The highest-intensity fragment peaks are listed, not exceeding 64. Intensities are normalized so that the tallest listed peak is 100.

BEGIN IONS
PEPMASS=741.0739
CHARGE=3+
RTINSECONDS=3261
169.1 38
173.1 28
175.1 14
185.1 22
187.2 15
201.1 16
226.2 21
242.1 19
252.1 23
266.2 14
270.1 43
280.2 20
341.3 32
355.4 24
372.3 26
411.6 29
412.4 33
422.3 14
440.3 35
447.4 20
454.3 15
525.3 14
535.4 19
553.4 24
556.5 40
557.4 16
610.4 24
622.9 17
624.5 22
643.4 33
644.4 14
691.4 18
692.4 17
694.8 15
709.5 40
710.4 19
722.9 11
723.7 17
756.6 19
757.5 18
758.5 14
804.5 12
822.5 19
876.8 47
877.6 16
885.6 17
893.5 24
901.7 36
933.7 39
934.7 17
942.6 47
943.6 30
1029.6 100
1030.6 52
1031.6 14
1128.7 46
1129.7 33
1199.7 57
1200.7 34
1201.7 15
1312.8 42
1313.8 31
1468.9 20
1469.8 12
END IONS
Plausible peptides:
* EAPATPSVGVIAVSGEISPSPKK [confident]
Modifications: none; Calculated mass: 2220.2002 Da; Backbone bonds with an ion: 13 of 22; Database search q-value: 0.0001; Observed mass: 2220.200 Da; Stretches of unproven order: E1-A2, P3-T5, P6-V8, G9-V10, P19-S20, P21-K23
Matched peaks: 1029.6 (y_10); 1199.7 (y_12); 1030.6 (y_10 iso1); 942.6 (y_9); 876.8 (y_18²⁺); 1128.7 (y_11); 270.1 (a_3); 1312.8 (y_13); 556.5 (y_5); 1200.7 (y_12 iso1); 643.4 (y_6); 1129.7 (y_11 iso1); 341.3 (a_4); 1313.8 (y_13 iso1); 943.6 (y_9 iso1); 173.1 (a_2); 372.3 (y_3); 355.4 (y_3-NH3); 1468.9 (y_15); 280.2 (b_3-H2O); 756.6 (y_7); 885.6 (y_8); 201.1 (b_2); 557.4 (y_5 iso1); 644.4 (y_6 iso1); 1469.8 (y_15 iso1)

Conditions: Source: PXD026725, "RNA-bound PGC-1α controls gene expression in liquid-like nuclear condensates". The sample was sourced from Mus musculus. The proteins underwent trypsin digestion. Fragment tolerance: 0.5 m/z.